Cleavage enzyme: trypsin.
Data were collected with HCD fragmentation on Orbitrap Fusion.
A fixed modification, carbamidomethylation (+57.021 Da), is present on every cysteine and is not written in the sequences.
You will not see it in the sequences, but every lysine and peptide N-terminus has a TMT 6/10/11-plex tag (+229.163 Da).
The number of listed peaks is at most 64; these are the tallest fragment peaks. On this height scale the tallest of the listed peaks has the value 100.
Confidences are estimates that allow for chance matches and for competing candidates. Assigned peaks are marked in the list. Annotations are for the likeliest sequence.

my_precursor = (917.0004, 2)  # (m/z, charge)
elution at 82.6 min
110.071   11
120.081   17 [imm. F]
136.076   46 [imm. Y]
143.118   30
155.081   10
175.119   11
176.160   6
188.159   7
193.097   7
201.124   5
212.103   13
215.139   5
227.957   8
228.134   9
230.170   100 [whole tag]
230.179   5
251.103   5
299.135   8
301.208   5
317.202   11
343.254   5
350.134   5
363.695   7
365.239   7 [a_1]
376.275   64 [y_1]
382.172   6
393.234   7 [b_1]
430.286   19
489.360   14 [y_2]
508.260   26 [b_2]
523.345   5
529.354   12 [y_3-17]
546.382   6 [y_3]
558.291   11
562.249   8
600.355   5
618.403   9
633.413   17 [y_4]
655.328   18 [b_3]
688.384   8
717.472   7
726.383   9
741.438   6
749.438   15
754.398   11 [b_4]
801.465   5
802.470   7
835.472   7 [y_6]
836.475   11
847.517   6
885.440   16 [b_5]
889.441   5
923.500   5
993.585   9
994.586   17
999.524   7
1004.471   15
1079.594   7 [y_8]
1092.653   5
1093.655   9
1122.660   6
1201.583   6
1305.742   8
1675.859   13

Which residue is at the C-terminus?
Lysine (K)

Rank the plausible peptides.
  YDFVMISDSGIK	99%

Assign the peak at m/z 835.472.
mz=835.472; ion=y_6; description=the last 6 residues (SDSGIK), charge 1+